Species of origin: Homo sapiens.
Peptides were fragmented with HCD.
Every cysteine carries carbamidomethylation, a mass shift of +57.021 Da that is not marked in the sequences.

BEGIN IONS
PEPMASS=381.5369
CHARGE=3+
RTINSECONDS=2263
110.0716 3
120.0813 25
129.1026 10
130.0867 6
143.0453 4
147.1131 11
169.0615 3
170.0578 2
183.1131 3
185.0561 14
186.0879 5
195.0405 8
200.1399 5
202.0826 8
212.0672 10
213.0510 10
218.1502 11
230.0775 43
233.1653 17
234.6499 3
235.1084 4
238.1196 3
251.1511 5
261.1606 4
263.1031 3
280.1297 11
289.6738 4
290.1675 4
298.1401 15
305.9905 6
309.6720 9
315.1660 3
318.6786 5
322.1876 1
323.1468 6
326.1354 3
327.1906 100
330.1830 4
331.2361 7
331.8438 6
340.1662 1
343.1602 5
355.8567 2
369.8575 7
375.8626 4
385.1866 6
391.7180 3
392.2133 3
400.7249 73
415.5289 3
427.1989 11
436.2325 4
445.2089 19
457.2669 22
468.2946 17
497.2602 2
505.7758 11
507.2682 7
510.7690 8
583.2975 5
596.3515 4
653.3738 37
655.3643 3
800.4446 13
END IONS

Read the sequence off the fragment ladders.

Precursor record: m/z 381.5369 | charge 3+ | neutral mass 1141.589 Da.

y ladder, read from the C-terminal end, beginning with water plus a proton (19.018):
y1 147.1131: +128.0953 = K
y2 218.1502: +71.0371 = A
y3 331.2361: +113.0859 = L/I
y4 468.2946: +137.0585 = H
y5 596.3515: +128.0569 = Q
y6 653.3738: +57.0223 = G
y7 800.4446: +147.0708 = F
MH+ exceeds the last y ion by 342.15, corresponding to a gap that this step does not resolve

b ladder from the N-terminus, baseline proton = 1.007:
b2 230.0775: +229.0702 = maybe D + N; order not shown
b3 343.1602: +113.0827 = L/I

The steps fix [gap 229.0702]LFGQHLAK, where a mass stands for residues that they leave open. Mass does not tell L from I, so L stands for either.

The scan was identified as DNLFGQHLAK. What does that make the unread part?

DN weighs 229.070, for the gap of 229.0702.
The peptide's calculated mass is 1141.588 Da.

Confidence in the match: 99%
Peak identities:
immonium H 110.0716
immonium F 120.0813
y1-H2O 129.1026
y1-NH3 130.0867
y1 147.1131
GQ internal 186.0879
y2-H2O 200.1399
a2 202.0826
b2-H2O 212.0672
b2-NH3 213.0510
y2 218.1502
b2 230.0775
LF-CO internal 233.1653
y4^2+ 234.6499
HL internal 251.1511
LF internal 261.1606
y5-NH3^2+ 290.1675
a3 315.1660
y6-NH3^2+ 318.6786
HLA internal 322.1876
GQH internal 323.1468
b3-NH3 326.1354
y6^2+ 327.1906
y3 331.2361
b3 343.1602
p-NH3^3+ 375.8626
y7-NH3^2+ 392.2133
y7^2+ 400.7249
GQHL internal 436.2325
y8^2+ 457.2669
y4 468.2946
y9-NH3^2+ 505.7758
y5 596.3515
y6 653.3738
y7 800.4446